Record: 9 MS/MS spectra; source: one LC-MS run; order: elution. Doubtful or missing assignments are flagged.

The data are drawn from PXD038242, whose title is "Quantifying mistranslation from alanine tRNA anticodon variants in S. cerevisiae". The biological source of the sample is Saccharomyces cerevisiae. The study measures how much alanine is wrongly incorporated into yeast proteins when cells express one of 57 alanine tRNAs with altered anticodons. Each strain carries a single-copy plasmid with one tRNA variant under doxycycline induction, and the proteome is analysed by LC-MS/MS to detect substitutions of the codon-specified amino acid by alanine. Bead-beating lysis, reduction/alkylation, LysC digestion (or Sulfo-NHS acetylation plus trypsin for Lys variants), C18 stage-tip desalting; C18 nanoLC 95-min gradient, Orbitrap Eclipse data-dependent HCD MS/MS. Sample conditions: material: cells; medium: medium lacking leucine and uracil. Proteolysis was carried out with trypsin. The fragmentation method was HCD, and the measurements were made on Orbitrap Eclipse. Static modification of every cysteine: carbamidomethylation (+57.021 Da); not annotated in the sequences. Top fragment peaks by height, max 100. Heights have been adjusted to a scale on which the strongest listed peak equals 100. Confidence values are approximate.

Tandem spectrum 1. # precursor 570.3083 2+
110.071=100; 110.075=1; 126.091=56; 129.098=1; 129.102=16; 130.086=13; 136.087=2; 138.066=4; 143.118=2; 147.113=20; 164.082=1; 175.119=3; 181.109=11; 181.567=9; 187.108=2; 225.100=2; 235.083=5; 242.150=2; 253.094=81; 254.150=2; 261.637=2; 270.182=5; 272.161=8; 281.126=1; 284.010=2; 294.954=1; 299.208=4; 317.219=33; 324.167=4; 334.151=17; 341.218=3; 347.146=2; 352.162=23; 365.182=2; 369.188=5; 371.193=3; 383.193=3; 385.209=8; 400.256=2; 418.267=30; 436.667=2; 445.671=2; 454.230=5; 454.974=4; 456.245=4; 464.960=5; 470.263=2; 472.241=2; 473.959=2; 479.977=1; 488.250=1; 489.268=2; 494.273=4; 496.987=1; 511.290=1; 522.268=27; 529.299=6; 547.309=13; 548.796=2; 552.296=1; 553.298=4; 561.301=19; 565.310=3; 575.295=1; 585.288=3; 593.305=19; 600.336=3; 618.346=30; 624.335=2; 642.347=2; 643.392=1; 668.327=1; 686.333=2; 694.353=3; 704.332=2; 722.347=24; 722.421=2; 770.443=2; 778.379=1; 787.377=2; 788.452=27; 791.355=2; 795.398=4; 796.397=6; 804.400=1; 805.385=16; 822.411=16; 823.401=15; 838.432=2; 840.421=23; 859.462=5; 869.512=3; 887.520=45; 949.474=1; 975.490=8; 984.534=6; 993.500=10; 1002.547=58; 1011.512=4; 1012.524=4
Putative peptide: HDVK[Acetyl]AETK[Acetyl]K
Probability: 0.90
What each peak is: [(110.071, "immonium H"), (126.091, "immonium K(ac)-NH3"), (129.102, "y1-H2O"), (130.086, "y1-NH3"), (143.118, "immonium K(ac)"), (147.113, "y1"), (225.100, "a2"), (235.083, "b2-H2O"), (242.150, "int. K[Acetyl]A"), (253.094, "b2"), (254.150, "int. TK[Acetyl]-H2O"), (261.637, "b4(2+)"), (270.182, "int. VK[Acetyl]"), (272.161, "int. TK[Acetyl]"), (299.208, "y2-H2O"), (317.219, "y2"), (324.167, "a3"), (334.151, "b3-H2O"), (341.218, "int. VK[Acetyl]A"), (352.162, "b3"), (371.193, "int. K[Acetyl]AE"), (385.209, "int. DVK[Acetyl]"), (400.256, "y3-H2O"), (418.267, "y3"), (456.245, "int. DVK[Acetyl]A"), (470.263, "int. VK[Acetyl]AE"), (472.241, "int. K[Acetyl]AET"), (488.250, "b8-H2O(2+)"), (494.273, "a4"), (522.268, "b4"), (529.299, "y4-H2O"), (547.309, "y4"), (561.301, "prec-H2O(2+)"), (565.310, "a5"), (575.295, "b5-H2O"), (593.305, "b5"), (600.336, "y5-H2O"), (618.346, "y5"), (694.353, "a6"), (704.332, "b6-H2O"), (722.347, "b6"), (770.443, "y6-H2O"), (788.452, "y6"), (795.398, "a7"), (805.385, "b7-H2O"), (823.401, "b7"), (869.512, "y7-H2O"), (887.520, "y7"), (975.490, "b8-H2O"), (984.534, "y8-H2O"), (993.500, "b8"), (1002.547, "y8")]

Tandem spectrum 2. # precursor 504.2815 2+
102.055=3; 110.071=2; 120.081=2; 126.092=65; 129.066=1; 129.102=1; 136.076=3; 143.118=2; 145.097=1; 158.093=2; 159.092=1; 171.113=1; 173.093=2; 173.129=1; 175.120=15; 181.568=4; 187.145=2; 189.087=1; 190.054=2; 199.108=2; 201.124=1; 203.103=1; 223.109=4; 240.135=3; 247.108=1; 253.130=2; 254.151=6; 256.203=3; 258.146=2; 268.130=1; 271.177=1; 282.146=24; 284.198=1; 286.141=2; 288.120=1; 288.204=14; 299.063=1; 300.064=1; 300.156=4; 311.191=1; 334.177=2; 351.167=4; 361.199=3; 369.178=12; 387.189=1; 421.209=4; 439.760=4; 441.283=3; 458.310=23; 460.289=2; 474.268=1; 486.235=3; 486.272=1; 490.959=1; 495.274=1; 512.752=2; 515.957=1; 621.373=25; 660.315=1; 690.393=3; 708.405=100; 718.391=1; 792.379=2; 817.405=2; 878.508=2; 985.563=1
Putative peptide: EK[Acetyl]SYK[Acetyl]LR
Probability: 0.90
What each peak is: [(102.055, "a1"), (126.092, "immonium K(ac)-NH3"), (136.076, "immonium Y"), (143.118, "immonium K(ac)"), (158.093, "y1-NH3"), (175.120, "y1"), (240.135, "int. K[Acetyl]S-H2O"), (256.203, "int. K[Acetyl]L-CO"), (258.146, "int. K[Acetyl]S"), (271.177, "y2-NH3"), (282.146, "b2-H2O"), (284.198, "int. K[Acetyl]L"), (288.204, "y2"), (300.156, "b2"), (311.191, "y4(2+)"), (334.177, "int. YK[Acetyl]"), (369.178, "b3-H2O"), (387.189, "b3"), (421.209, "int. K[Acetyl]SY"), (439.760, "y6(2+)"), (441.283, "y3-NH3"), (458.310, "y3"), (495.274, "prec-H2O(2+)"), (621.373, "y4"), (690.393, "y5-H2O"), (708.405, "y5"), (878.508, "y6")]

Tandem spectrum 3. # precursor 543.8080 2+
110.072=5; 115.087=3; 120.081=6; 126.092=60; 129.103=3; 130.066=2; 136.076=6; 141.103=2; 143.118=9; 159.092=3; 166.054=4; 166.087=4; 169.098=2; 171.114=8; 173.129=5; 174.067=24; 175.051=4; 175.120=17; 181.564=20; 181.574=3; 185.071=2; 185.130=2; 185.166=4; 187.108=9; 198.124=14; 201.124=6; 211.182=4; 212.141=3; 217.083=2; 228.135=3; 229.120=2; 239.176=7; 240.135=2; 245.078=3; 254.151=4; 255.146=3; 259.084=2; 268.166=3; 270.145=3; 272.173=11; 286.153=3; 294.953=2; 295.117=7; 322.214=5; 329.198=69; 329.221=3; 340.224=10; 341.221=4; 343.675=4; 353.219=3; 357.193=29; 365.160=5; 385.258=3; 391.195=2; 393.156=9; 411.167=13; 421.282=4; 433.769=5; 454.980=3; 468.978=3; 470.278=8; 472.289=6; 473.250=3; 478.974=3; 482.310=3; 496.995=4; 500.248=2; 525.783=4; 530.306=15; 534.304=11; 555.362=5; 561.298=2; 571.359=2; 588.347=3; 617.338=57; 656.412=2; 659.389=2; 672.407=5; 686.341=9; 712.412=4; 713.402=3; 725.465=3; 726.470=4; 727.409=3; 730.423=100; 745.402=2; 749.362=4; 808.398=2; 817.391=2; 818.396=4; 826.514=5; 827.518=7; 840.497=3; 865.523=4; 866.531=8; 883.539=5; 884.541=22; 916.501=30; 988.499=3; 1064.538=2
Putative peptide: K[Acetyl]WLSGK[Acetyl]QR
Probability: 0.90
What each peak is: [(126.092, "immonium K(ac)-NH3"), (143.118, "a1"), (159.092, "immonium W"), (173.129, "int. LS-CO"), (175.120, "y1"), (201.124, "int. LS"), (228.135, "int. GK[Acetyl]"), (286.153, "y2-NH3"), (329.198, "a2"), (357.193, "b2"), (470.278, "b3"), (530.306, "y4"), (617.338, "y5"), (712.412, "y6-H2O"), (713.402, "y6-NH3"), (730.423, "y6"), (916.501, "y7")]

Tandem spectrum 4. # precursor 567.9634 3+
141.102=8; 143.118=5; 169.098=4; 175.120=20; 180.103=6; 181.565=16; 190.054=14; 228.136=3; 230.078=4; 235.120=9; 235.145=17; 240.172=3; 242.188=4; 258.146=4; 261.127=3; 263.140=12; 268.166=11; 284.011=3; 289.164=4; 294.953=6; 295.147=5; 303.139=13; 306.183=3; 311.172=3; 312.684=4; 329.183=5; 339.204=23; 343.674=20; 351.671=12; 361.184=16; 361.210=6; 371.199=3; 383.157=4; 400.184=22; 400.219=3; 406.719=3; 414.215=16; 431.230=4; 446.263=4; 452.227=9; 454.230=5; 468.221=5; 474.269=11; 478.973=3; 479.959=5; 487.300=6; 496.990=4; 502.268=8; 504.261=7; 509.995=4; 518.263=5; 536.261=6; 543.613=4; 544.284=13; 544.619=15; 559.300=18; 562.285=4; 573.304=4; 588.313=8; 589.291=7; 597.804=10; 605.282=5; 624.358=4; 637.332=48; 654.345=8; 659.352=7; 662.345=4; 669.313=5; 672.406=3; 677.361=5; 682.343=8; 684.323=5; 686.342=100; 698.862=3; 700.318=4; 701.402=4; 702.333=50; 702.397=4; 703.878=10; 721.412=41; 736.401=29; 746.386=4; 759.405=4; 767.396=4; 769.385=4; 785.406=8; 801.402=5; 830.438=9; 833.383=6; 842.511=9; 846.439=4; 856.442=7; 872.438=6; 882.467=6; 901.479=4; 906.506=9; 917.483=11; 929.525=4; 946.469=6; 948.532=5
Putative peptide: APKYASK[Succinyl]AVPHYNR
Probability: 0.60
Other possibilities: APK[Succinyl]YASKAVPHYNR - 0.25
What each peak is, taking the likeliest candidate: [(141.102, "a2"), (169.098, "b2"), (175.120, "y1"), (268.166, "int. AVP"), (289.164, "y2"), (295.147, "y4(2+)"), (343.674, "y5(2+)"), (452.227, "y3"), (544.284, "y13(3+)"), (544.619, "y13(3+) M+1"), (562.285, "prec-NH3(3+)"), (589.291, "y4"), (669.313, "y5-NH3"), (686.342, "y5"), (767.396, "y12(2+)"), (785.406, "y6"), (846.439, "b7"), (856.442, "y7"), (917.483, "b8")]

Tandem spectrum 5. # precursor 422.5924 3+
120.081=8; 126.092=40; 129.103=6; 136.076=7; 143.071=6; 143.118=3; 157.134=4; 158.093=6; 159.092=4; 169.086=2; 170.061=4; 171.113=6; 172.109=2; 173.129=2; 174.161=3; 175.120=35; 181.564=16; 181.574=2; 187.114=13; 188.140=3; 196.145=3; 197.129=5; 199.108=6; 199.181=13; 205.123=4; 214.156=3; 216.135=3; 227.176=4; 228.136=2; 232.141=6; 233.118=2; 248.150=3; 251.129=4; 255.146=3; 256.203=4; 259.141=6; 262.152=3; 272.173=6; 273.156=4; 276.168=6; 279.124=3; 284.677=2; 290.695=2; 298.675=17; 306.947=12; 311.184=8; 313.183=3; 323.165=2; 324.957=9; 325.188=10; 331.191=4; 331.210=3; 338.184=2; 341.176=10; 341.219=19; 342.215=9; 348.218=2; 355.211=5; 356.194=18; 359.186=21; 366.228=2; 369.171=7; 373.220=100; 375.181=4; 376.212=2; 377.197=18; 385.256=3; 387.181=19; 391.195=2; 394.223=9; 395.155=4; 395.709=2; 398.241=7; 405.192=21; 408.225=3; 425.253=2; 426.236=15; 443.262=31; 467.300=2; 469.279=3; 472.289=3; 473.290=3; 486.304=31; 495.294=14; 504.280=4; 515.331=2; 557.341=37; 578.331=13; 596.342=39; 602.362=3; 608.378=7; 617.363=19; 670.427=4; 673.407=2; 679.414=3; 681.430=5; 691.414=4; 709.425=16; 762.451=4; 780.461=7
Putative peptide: TPGK[Acetyl]K[Acetyl]IALPTR
Probability: 0.85
What each peak is: [(126.092, "immonium K(ac)-NH3"), (143.118, "immonium K(ac)"), (158.093, "y1-NH3"), (171.113, "a2"), (175.120, "y1"), (187.114, "y3(2+)"), (199.108, "b2"), (228.136, "a3"), (259.141, "y2-NH3"), (276.168, "y2"), (298.675, "b5(2+)"), (325.188, "int. PGK[Acetyl]"), (341.219, "int. K[Acetyl]K[Acetyl]"), (355.211, "y3-H2O"), (356.194, "y3-NH3"), (373.220, "y3"), (398.241, "a4"), (408.225, "b4-H2O"), (426.236, "b4"), (469.279, "y4-NH3"), (486.304, "y4"), (495.294, "int. PGK[Acetyl]K[Acetyl]"), (557.341, "y5"), (578.331, "b5-H2O"), (596.342, "b5"), (608.378, "int. PGK[Acetyl]K[Acetyl]I"), (670.427, "y6"), (679.414, "int. PGK[Acetyl]K[Acetyl]IA"), (681.430, "a6"), (691.414, "b6-H2O"), (709.425, "b6"), (762.451, "b7-H2O"), (780.461, "b7")]

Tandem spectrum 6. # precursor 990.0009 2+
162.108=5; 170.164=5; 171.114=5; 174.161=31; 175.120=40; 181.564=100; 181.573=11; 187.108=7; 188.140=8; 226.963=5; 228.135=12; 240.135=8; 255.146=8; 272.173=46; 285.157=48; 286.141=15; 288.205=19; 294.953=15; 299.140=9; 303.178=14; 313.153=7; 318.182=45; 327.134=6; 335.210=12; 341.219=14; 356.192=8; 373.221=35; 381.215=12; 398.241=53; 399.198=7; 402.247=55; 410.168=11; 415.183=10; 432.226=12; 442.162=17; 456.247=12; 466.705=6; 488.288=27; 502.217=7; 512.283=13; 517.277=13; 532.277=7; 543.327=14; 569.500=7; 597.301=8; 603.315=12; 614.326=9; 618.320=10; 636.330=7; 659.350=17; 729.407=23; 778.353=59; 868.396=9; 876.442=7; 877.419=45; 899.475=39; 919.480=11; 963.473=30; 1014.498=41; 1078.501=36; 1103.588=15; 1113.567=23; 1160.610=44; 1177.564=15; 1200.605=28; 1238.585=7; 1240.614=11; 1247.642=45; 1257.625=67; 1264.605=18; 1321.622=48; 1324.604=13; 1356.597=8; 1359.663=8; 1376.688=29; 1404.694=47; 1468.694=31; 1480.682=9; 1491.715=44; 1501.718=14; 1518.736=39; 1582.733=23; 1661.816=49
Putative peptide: FK[Acetyl]K[Acetyl]DESGILVCTDVGAR
Probability: 0.90
What each peak is: [(175.120, "y1"), (228.135, "int. VGA"), (303.178, "y3"), (318.182, "b2"), (402.247, "y4"), (415.183, "int. K[Acetyl]DE"), (456.247, "int. K[Acetyl]K[Acetyl]D"), (488.288, "b3"), (502.217, "int. K[Acetyl]DES"), (517.277, "y5"), (603.315, "b4"), (618.320, "y6"), (778.353, "y7"), (877.419, "y8"), (1103.588, "y10"), (1160.610, "y11"), (1247.642, "y12"), (1359.663, "y13-NH3"), (1376.688, "y13"), (1491.715, "y14"), (1661.816, "y15")]

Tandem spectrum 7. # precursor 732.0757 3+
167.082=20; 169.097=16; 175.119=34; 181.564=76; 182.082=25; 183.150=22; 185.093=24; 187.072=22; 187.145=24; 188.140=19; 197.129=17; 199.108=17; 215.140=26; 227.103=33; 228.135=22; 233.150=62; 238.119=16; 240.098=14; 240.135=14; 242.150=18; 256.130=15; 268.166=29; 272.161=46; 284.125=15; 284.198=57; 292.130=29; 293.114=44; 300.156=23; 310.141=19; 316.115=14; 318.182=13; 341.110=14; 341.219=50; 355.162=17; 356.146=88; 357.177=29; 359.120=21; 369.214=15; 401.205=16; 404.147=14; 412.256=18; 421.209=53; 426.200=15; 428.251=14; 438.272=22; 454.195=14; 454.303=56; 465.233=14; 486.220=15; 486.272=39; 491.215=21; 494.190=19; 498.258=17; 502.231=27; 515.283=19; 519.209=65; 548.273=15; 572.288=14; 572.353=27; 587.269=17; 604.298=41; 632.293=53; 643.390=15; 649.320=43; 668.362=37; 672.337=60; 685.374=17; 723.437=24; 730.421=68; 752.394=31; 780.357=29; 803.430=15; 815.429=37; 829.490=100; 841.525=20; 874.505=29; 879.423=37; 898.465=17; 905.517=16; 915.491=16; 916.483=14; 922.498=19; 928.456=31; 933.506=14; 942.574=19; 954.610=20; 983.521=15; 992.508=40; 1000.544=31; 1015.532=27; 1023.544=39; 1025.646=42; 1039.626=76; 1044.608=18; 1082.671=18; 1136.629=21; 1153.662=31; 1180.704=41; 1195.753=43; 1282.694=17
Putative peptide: LQK[Acetyl]CINEINPIVSANLK[Acetyl]R
Probability: 0.90
What each peak is: [(175.119, "y1"), (242.150, "b2"), (412.256, "b3"), (572.288, "b4"), (572.353, "y4"), (643.390, "y5"), (685.374, "b5"), (730.421, "y6"), (829.490, "y7"), (916.483, "b16-H2O(2+)"), (928.456, "b7"), (942.574, "y8"), (1039.626, "y9"), (1153.662, "y10")]

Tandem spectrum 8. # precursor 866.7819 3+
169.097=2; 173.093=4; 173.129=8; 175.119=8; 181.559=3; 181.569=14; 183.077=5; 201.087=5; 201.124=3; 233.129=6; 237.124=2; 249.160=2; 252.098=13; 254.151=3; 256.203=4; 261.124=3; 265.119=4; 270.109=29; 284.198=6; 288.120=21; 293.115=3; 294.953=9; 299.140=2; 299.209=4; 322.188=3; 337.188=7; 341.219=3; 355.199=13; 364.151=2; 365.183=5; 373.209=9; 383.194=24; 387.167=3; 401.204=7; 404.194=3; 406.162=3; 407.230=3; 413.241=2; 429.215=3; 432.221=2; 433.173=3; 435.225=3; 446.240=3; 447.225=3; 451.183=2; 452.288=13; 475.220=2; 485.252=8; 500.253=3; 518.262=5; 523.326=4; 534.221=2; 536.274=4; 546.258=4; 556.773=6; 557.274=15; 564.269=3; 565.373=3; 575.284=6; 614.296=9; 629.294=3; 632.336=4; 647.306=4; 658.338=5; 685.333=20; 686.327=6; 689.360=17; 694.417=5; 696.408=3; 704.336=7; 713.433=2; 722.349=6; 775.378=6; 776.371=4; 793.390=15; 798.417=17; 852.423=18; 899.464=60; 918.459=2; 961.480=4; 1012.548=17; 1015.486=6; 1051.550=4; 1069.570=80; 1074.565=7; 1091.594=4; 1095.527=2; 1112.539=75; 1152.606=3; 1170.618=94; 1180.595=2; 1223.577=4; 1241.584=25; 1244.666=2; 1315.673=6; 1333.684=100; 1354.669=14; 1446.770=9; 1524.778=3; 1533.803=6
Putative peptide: EFQK[Acetyl]FAPALK[Acetyl]IEPYYGSLQER
Probability: 0.90
What each peak is: [(175.119, "y1"), (387.167, "b3-H2O"), (413.241, "int. K[Acetyl]IE"), (432.221, "y3"), (446.240, "int. FQK[Acetyl]"), (452.288, "int. PALK[Acetyl]"), (556.773, "y9(2+)"), (557.274, "b4-H2O"), (565.373, "int. PALK[Acetyl]I"), (575.284, "b4"), (632.336, "y5"), (689.360, "y6"), (694.417, "int. PALK[Acetyl]IE"), (704.336, "b5-H2O"), (722.349, "b5"), (775.378, "b6-H2O"), (793.390, "b6"), (852.423, "y7"), (961.480, "b8"), (1015.486, "y8"), (1074.565, "b9"), (1112.539, "y9"), (1152.606, "y19-H2O(2+)"), (1223.577, "y10-H2O"), (1241.584, "y10"), (1244.666, "b10"), (1354.669, "y11"), (1524.778, "y12")]

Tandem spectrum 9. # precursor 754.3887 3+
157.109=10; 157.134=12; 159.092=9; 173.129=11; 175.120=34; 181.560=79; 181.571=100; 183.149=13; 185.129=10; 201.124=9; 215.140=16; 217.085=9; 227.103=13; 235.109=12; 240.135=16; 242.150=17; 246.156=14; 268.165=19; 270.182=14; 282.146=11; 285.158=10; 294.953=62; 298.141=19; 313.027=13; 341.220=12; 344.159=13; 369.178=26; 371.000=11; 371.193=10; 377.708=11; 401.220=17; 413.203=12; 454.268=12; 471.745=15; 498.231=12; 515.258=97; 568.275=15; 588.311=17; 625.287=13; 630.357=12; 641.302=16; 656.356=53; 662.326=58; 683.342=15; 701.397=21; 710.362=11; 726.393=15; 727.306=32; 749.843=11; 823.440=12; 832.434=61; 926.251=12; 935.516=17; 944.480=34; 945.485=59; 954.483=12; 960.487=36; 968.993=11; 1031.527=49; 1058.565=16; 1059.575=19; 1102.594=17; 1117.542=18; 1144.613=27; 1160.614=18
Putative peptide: LAYSFAK[Acetyl]MYLAQK[Acetyl]FPENR
Probability: 0.90
What each peak is: [(157.109, "y1-H2O"), (157.134, "a2"), (175.120, "y1"), (185.129, "b2"), (471.745, "y7-H2O(2+)"), (498.231, "y4-NH3"), (515.258, "y4"), (662.326, "y5"), (823.440, "b7"), (832.434, "y6"), (954.483, "b8"), (960.487, "y7"), (1031.527, "y8"), (1117.542, "b9"), (1144.613, "y9")]